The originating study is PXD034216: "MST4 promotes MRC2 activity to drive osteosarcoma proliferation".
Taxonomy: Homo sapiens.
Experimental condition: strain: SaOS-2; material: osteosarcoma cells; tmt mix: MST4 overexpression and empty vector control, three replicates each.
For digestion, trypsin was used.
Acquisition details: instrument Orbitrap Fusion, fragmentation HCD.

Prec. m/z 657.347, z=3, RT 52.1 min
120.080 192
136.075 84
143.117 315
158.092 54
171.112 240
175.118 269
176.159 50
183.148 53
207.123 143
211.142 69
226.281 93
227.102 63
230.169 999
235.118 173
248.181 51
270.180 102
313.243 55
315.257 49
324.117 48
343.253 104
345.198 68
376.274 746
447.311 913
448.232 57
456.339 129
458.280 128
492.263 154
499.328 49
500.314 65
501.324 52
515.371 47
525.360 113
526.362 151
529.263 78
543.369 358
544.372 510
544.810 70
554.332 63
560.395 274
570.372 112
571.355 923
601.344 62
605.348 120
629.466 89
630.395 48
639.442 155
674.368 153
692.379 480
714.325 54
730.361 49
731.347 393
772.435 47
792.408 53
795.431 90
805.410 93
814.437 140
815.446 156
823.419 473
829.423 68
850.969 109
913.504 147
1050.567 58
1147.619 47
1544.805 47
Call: [TMT6plex]-FDLSMPHVQDPSLVR (high)
Mods: a TMT 6/10/11-plex tag on the N-terminus | Formula: C85[13C]4H141N22[15N]O25S | Species: Homo sapiens | Order not shown by the fragments: F1-D2, Q9-D10, P11-V14
Ions assigned: y1 175.118; y5 571.355; y7 814.437; y8 913.504; y9 1050.567; y10 1147.619; b2 492.263; b3 605.348; b4 692.379; b5 823.419; b7^2+ 529.263; y1-NH3 158.092; y5-NH3 554.332; b4-H2O 674.368; b5-H2O 805.410; imm(F) 120.080; cleaved tag 230.169